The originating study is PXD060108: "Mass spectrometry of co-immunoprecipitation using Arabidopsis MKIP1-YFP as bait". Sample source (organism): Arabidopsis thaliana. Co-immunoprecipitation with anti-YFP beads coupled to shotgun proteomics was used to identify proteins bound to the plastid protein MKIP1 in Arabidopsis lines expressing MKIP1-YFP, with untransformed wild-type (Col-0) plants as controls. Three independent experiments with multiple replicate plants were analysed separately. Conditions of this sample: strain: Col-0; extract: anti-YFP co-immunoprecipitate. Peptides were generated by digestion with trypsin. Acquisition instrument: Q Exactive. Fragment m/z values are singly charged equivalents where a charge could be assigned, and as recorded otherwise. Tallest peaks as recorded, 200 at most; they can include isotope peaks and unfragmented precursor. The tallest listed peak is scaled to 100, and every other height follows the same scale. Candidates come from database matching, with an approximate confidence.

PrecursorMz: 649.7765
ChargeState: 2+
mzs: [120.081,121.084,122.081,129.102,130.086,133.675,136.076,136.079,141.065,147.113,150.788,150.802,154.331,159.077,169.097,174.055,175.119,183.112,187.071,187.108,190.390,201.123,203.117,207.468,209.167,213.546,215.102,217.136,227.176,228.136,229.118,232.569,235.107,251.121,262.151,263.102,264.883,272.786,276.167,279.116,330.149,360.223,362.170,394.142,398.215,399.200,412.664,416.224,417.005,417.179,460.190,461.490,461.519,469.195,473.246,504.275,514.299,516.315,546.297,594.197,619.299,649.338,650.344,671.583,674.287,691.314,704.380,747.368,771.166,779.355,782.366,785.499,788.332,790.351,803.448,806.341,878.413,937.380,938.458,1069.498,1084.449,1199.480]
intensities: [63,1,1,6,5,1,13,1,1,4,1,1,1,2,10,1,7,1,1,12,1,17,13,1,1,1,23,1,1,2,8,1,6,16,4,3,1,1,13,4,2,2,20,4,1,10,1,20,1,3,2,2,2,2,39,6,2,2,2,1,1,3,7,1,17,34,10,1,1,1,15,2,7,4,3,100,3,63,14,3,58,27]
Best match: VDFMDW[+31.9898]GPGSR
P(correct): 90%
Also possible: none
Mass error: -1.0 ppm; Share of listed intensity explained: 72%; Observed mass: 1297.538 Da
Fragment assignments: immonium F at 120.081; immonium F isotope at 121.084; y1 at 175.119; a2 at 187.108; b2 at 215.102; int(DF-CO) at 235.107; int(FM-CO) at 251.121; y2 at 262.151; int(DF) at 263.102; int(FM) at 279.116; b3 at 362.170; int(DFM) at 394.142; y4-H2O at 398.215; y4-NH3 at 399.200; y4 at 416.224; y8-H2O(2+) at 460.190; y8(2+) at 469.195; y5 at 473.246; y6-NH3 at 674.287; y6 at 691.314; y7-H2O at 788.332; y7 at 806.341; y8 at 937.380; y9 at 1084.449; y10 at 1199.480